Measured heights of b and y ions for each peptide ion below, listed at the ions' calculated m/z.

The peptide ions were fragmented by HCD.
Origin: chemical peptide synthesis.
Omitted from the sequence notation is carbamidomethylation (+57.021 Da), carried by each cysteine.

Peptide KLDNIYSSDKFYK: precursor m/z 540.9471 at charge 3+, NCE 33
147.113,463 y1
242.186,72 b2
293.173,58 y4++
310.176,246 y2
350.687,29 y5++
357.213,116 b3
394.203,130 y6++
417.721,43 b7++
437.719,188 y7++
457.245,333 y3
471.256,420 b4
519.251,159 y8++
575.793,14 y9++
584.340,999 b5
585.340,536 y4
632.814,43 y10++
656.333,43 b11++
690.328,130 y11++
700.366,188 y5
737.864,43 b12++
746.870,130 y12++
787.398,362 y6
834.436,29 b7
874.430,956 y7
921.468,29 b8
1036.495,43 b9
1037.494,405 y8
1150.578,29 y9

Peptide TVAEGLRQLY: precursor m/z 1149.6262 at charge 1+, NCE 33
182.081,30 y1
201.123,70 b2
272.160,80 b3
401.203,90 b4
423.224,60 y3
458.225,50 b5
571.309,100 b6
579.325,110 y4
692.409,70 y5
727.410,599 b7
749.430,999 y6
855.468,220 b8
878.473,60 y7
949.510,100 y8
968.552,370 b9
1048.579,60 y9

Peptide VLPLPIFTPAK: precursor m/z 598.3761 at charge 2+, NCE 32
147.113,40 y1
213.160,150 b2
310.213,60 b3
315.203,130 y3
387.231,460 y7++
416.250,40 y4
423.297,10 b4
443.773,30 y8++
492.300,60 y9++
563.319,110 y5
676.403,40 y6
773.456,999 y7
886.540,50 y8
983.592,340 y9

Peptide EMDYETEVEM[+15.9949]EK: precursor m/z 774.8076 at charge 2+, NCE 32
147.113,135 y1
261.090,220 b2
276.155,152 y2
376.117,305 b3
423.191,542 y3
441.200,68 y7++
539.181,51 b4
552.233,593 y4
651.302,508 y5
668.223,34 b5
769.271,17 b6
780.344,372 y6
881.392,999 y7
1010.435,559 y8
1173.498,237 y9
1288.525,322 y10

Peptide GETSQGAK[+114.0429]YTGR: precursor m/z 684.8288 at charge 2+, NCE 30
175.119,80 y1
187.071,280 b2
232.140,130 y2
288.119,220 b3
333.188,210 y3
375.151,60 b4
496.251,340 y4
497.757,80 y8++
541.273,150 y9++
591.797,190 y10++
738.389,230 y5
809.426,180 y6
866.448,999 y7
994.506,310 y8
1081.538,200 y9
1182.586,130 y10